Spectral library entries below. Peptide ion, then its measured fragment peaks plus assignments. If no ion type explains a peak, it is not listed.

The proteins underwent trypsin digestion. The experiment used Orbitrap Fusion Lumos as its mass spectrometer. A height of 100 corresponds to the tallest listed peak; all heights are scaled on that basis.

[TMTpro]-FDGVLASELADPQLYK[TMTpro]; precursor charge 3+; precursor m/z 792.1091
226.118 <30%>(internal PQ) 339.202 <14%>(internal PQL) 341.145 <7%>(internal DPQ) 451.319 <58%>(y1) 468.279 <10%>(y5-NH3²⁺)
476.791 <30%>(y5²⁺) 567.308 <15%>(b2) 614.382 <81%>(y2) 624.328 <17%>(b3) 695.402 <12%>(a4)
723.398 <100%>(b4) 727.465 <48%>(y3) 836.482 <47%>(b5) 838.497 <8%>(y4-NH3) 855.522 <9%>(y4)
907.519 <31%>(b6) 952.576 <53%>(y5) 976.538 <12%>(b7-H2O) 994.551 <10%>(b7) 1067.601 <10%>(y6)
1105.583 <8%>(b8-H2O) 1123.592 <24%>(b8) 1236.678 <12%>(b9) 1422.738 <24%>(b11)
Probability correct: 0.99

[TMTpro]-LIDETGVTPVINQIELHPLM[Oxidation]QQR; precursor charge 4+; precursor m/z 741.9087
169.133 <25%>(internal PV-CO) 197.128 <23%>(internal PV) 201.124 <10%>(internal VT) 243.109 <10%>(internal NQ) 258.144 <12%>(internal TGV)
356.193 <16%>(internal INQ) 418.298 <46%>(b1) 531.382 <49%>(b2) 552.313 <16%>(internal PVINQ) 646.409 <57%>(b3)
724.409 <68%>(y6-CH4SO) 761.890 <17%>(y12²⁺) 775.451 <49%>(b4) 788.407 <65%>(y6) 818.433 <24%>(y13²⁺)
861.467 <26%>(y7-CH4SO) 876.499 <27%>(b5) 884.497 <24%>(y15-CH4SO²⁺) 915.512 <14%>(b6-H2O) 916.496 <43%>(y15²⁺)
925.469 <25%>(y7) 933.521 <100%>(b6) 974.553 <11%>(y8-CH4SO) 1032.592 <17%>(b7) 1038.553 <11%>(y8)
1103.595 <25%>(y9-CH4SO) 1167.594 <19%>(y9)
Probability correct: 0.99

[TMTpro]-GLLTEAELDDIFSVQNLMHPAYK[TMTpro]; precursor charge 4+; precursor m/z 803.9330
201.086 <10%>(internal EA) 330.128 <4%>(internal EAE) 344.144 <18%>(internal LDD) 356.191 <5%>(internal QNL) 391.740 <5%>(y4²⁺)
451.318 <15%>(y1) 460.268 <8%>(y5²⁺) 475.318 <22%>(b2) 588.402 <40%>(b3) 614.382 <14%>(y2)
639.349 <6%>(y8²⁺) 671.438 <19%>(b4-H2O) 685.418 <11%>(y3) 689.448 <28%>(b4) 694.868 <7%>(y9-NH3²⁺)
703.382 <8%>(y9²⁺) 752.914 <10%>(y10²⁺) 782.470 <100%>(y4) 796.430 <24%>(y11²⁺) 800.483 <6%>(b5-H2O)
818.491 <47%>(b5) 869.963 <33%>(y12²⁺) 889.527 <31%>(b6) 919.529 <15%>(y5) 984.021 <6%>(y14²⁺)
1018.570 <45%>(b7) 1041.530 <8%>(y15²⁺) 1050.568 <9%>(y6) 1361.708 <17%>(b10)
Probability correct: 0.99